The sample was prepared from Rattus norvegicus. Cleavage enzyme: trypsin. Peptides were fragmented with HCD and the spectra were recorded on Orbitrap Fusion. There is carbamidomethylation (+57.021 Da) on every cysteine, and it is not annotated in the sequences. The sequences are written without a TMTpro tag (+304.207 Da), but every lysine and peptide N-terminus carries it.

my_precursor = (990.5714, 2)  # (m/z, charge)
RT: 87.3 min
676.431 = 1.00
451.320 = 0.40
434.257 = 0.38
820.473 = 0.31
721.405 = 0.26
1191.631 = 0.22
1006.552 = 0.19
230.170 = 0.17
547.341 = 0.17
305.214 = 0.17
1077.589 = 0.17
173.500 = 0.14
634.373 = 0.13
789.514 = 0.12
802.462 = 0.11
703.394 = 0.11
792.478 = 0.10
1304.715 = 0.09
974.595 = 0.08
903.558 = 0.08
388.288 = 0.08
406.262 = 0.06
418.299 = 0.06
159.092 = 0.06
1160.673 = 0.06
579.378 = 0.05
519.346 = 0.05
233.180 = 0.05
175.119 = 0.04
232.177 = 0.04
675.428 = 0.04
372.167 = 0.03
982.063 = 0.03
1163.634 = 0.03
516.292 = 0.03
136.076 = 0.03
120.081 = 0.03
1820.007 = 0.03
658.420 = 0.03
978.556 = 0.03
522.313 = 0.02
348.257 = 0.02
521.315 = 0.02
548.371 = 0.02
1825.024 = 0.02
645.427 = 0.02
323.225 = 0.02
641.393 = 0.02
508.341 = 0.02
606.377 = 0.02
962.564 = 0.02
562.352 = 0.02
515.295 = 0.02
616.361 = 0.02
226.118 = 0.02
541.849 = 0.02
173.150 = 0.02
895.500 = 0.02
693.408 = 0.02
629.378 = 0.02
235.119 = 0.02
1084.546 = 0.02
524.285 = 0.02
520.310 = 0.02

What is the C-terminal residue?
Lysine [K].

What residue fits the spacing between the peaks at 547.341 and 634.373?
For a gap of 87.032, the match is serine (S), with residue mass 87.032.

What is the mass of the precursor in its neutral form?
1979.128 Da, where the mass equals 2 times (m/z − 1.00728).

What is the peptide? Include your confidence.
EISSVWANLPQK - confident

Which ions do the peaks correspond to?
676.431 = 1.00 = y3
451.320 = 0.40 = y1
434.257 = 0.38 = b1
820.473 = 0.31 = b5
721.405 = 0.26 = b4
1191.631 = 0.22 = b8
1006.552 = 0.19 = b6
230.170 = 0.17 = none
547.341 = 0.17 = b2
305.214 = 0.17 = intact tag
1077.589 = 0.17 = b7
173.500 = 0.14 = none
634.373 = 0.13 = b3
789.514 = 0.12 = y4
802.462 = 0.11 = b5-H2O
703.394 = 0.11 = b4-H2O
792.478 = 0.10 = a5
1304.715 = 0.09 = b9
974.595 = 0.08 = y6
903.558 = 0.08 = y5
388.288 = 0.08 = none
406.262 = 0.06 = a1
418.299 = 0.06 = none
159.092 = 0.06 = immonium W
1160.673 = 0.06 = y7
579.378 = 0.05 = y2
519.346 = 0.05 = a2
233.180 = 0.05 = none
175.119 = 0.04 = none
232.177 = 0.04 = none
675.428 = 0.04 = none
372.167 = 0.03 = int WAN
982.063 = 0.03 = p-NH3 2+
1163.634 = 0.03 = a8
516.292 = 0.03 = none
136.076 = 0.03 = none
120.081 = 0.03 = none
1820.007 = 0.03 = none
658.420 = 0.03 = y3-H2O
978.556 = 0.03 = a6
522.313 = 0.02 = none
348.257 = 0.02 = none
521.315 = 0.02 = none
548.371 = 0.02 = none
1825.024 = 0.02 = none
645.427 = 0.02 = none
323.225 = 0.02 = none
641.393 = 0.02 = none
508.341 = 0.02 = none
606.377 = 0.02 = a3
962.564 = 0.02 = none
562.352 = 0.02 = y2-NH3
515.295 = 0.02 = none
616.361 = 0.02 = b3-H2O
226.118 = 0.02 = int PQ
541.849 = 0.02 = none
173.150 = 0.02 = none
895.500 = 0.02 = none
693.408 = 0.02 = a4
629.378 = 0.02 = none
235.119 = 0.02 = none
1084.546 = 0.02 = none
524.285 = 0.02 = none
520.310 = 0.02 = none

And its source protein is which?
Voltage-dependent N-type calcium channel subunit alpha-1B (Cacna1b, Q02294), residues 1824 to 1835; it is shared, with other genes numbering 1.

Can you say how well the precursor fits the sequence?
Expected m/z 990.5741; deviation -2.8 ppm.

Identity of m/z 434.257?
Ion: b1. m/z: 434.257. Corresponds to the first residue (E), charge 1+.